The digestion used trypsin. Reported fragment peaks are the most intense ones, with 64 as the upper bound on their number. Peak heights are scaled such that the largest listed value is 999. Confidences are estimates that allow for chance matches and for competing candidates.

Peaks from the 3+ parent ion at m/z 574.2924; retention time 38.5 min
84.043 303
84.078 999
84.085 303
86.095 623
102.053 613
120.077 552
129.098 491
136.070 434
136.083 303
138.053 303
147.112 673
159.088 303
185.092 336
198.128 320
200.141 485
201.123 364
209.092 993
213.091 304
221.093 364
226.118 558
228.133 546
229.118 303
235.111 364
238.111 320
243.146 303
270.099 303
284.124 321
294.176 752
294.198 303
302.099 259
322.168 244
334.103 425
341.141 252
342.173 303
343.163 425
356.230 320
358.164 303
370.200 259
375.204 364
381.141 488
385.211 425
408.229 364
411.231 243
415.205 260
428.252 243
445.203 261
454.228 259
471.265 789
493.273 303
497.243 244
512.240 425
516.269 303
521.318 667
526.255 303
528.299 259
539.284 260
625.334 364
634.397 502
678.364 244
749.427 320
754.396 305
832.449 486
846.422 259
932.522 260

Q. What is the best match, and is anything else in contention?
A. NKIDPGEAM[Oxidation]DINLFK, probability 0.99

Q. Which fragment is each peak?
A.
immonium L/I	86.095
y1	147.112
b2-NH3	226.118
b2	243.146
internal-PGE	284.124
y2	294.176
internal-DIN	343.163
b3	356.230
internal-NLF	375.204
b4-NH3	454.228
b4	471.265
y4	521.318
b6	625.334
y5	634.397
y6	749.427

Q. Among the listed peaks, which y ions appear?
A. y1, y2, y4, y5 and y6.

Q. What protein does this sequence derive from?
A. Glutamine synthetase (glnA, P94845, Helicobacter pylori), residues 394 to 408.

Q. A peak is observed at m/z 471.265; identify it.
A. The peak at m/z 471.265 is the ion b4, which here means the first 4 residues (NKID), charge 1+.